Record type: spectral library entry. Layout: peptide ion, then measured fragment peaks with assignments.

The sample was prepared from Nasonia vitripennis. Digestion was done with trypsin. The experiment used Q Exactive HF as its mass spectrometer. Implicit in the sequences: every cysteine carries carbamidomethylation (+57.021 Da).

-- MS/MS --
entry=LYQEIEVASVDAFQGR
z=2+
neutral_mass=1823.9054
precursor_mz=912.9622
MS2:
129.102/569
130.086/159
136.075/549 = immonium Y
147.112/233
166.061/148
169.097/131
175.119/413 = y1+
183.149/166
199.180/144
201.123/215
211.144/140
227.175/256
228.133/202
232.140/135 = y2+
243.134/136 = int EI
244.165/157
246.156/183
249.159/251 = a2+
251.150/432
258.108/289 = int QE
267.149/176
272.171/263
277.154/153 = b2+
292.128/182 = int YQ
354.166/137
371.193/195 = int QEI
398.217/366
405.212/291 = b3+
421.170/170 = int YQE
483.209/144
534.254/483 = b4+
578.304/421 = y5+
647.340/128 = b5+
657.360/215
693.328/312 = y6+
697.879/143
701.312/183
742.364/414
791.377/134
792.399/265 = y7+
848.426/159
875.444/129 = b7+
879.430/808 = y8+
881.446/180
889.968/191
890.463/307
903.463/221
904.443/165 = parent-NH3++
950.469/999 = y9+
1010.469/129
1014.507/203
1023.536/171
1024.053/249
1027.023/134
1049.534/611 = y10+
1113.566/176
1147.581/131
1148.572/160
1150.641/360
1178.580/978 = y11+
1291.664/423 = y12+
1394.745/261
1420.691/328 = y13+
1483.735/185
Match probability: 99%

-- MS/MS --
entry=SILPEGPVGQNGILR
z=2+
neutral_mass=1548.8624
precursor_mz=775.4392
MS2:
110.071/94
120.081/238
129.066/54
129.102/207
130.086/41
136.075/226
147.112/92
155.081/52 = int GP
159.091/37
169.133/60 = int PV-CO
173.128/296 = a2+
175.119/130 = y1+
183.149/47 = int LP-CO
185.164/42
197.128/59 = int PV
199.107/124 = int PE-CO
199.180/60
201.123/478 = b2+
211.144/47 = int LP
215.139/37
217.079/47
226.155/40
227.102/175 = int PE
228.134/40
242.150/37
244.165/159
246.128/50
262.118/49
274.124/56
284.124/134 = int PEG
288.203/48 = y2+
307.142/45
314.208/71 = b3+
371.153/35
377.144/86
378.187/45
387.206/72
391.236/37
448.175/39
468.254/56
477.281/60 = y9++
480.245/52 = int PEGPV
505.789/151 = y10++
570.319/36
572.361/38
575.304/41
609.833/38 = y12-H2O++
610.331/65 = y12-NH3++
612.408/43
618.837/999 = y12++
663.306/37
675.380/220 = y13++
700.418/35
733.365/37
757.431/229 = y7+
761.366/88
953.555/203 = y9+
988.600/37
995.479/55
1010.573/347 = y10+
1048.520/44
1049.521/50
1139.615/103 = y11+
1236.670/538 = y12+
Match probability: 99%